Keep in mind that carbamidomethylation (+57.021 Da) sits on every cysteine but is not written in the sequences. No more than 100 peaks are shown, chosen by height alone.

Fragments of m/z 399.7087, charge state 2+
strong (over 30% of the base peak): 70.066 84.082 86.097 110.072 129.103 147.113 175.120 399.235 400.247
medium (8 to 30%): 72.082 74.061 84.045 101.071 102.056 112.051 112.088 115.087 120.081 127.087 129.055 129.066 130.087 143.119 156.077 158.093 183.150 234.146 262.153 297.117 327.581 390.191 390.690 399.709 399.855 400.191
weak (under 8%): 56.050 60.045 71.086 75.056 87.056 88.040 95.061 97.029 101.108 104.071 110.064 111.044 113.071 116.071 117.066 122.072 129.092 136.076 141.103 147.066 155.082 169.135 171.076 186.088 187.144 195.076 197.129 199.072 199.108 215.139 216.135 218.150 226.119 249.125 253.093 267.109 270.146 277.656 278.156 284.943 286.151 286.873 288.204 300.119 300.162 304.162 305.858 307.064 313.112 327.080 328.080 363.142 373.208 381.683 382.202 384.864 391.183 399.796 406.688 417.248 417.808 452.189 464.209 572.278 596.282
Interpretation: HENALSK
Est. probability: 0.95
Could also be: none
Mods: none | Molecular formula: C33H55N11O12 | Calculated monoisotopic mass: 797.4032 Da | Backbone bonds with an ion: 4 of 6 | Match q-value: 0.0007 | Protein match: Coiled-coil domain-containing protein 138 (CCDC138, Q96M89) | Location: 222-228 | Species: Homo sapiens | Residues whose order the peaks leave open: H1-E2, N3-A4
Fragment ions: 84.08 = imm. K-17, 110.07 = imm. H, 129.10 = y1-18, 147.11 = y1, 86.10 = imm. L/I, 130.09 = y1-17, 399.71 = p^2, 84.05 = imm. E-18, 234.15 = y2, 102.06 = imm. E, 452.19 = b4, 60.05 = imm. S, 267.11 = b2, 87.06 = imm. N, 363.14 = b3-18, 101.11 = imm. K, 216.14 = y2-18

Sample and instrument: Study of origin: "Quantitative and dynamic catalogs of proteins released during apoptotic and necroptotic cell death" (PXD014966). The biological material was derived from Homo sapiens. The study maps proteins released by human myeloid cells undergoing TNF-induced apoptosis or necroptosis using label-free proteomics in time-course experiments. These runs are total proteomes of cells treated with vehicle, a caspase inhibitor, or TNF plus a SMAC mimetic for 1 to 7 hours. Recorded for this sample: time: 1 h; method: label-free. The digest was prepared with trypsin. Fragmentation by HCD.